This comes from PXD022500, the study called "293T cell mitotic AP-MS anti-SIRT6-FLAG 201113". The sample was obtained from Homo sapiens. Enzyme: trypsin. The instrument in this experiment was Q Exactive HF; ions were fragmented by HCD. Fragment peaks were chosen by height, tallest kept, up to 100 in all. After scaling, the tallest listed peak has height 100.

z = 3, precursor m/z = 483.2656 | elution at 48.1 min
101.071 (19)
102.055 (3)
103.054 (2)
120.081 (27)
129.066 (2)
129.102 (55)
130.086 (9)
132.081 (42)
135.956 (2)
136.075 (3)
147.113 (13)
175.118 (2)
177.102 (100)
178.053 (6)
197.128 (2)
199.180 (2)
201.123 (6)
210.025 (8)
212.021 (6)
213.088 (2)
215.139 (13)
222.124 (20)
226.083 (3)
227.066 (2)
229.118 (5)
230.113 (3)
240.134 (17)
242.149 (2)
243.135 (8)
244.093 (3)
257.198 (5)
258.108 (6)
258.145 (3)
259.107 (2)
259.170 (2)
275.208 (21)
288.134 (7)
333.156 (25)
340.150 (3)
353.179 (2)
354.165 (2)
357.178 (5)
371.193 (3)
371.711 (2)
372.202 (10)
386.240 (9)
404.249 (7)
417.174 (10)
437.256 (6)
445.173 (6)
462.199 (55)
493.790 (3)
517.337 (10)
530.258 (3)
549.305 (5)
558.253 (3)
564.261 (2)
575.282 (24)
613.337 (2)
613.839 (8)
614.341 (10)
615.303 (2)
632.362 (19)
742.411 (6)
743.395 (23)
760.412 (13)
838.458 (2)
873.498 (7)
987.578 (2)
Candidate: (+57.02)-FQELLQDLEKK (fair)
Measured neutral mass: 1446.775 Da
Fragment matches:
mz,ion
101.071,Imm-Q
102.055,Imm-E
120.081,Imm-F
129.102,y(1)-H2O
130.086,y(1)-NH3
147.113,y(1)
177.102,a(1)
201.123,internal DL-CO
215.139,internal EL-CO
229.118,internal DL
230.113,internal QE-CO
240.134,internal EK-H2O
242.149,internal LQ
243.135,internal EL
244.093,internal QD
257.198,y(2)-H2O
258.108,internal QE
258.145,internal EK
259.170,y(4)^2
275.208,y(2)
333.156,b(2)
353.179,internal QEL-H2O
357.178,internal LQD
371.193,internal QEL
371.711,y(6)-H2O^2
372.202,y(6)-NH3^2
386.240,y(3)-H2O
404.249,y(3)
437.256,y(7)^2
445.173,b(3)-NH3
462.199,b(3)
517.337,y(4)
558.253,b(4)-NH3
575.282,b(4)
613.337,y(10)-H2O^2
613.839,y(10)-NH3^2
614.341,y(10)-NH3^2+i
632.362,y(5)
742.411,y(6)-H2O
743.395,y(6)-NH3
873.498,y(7)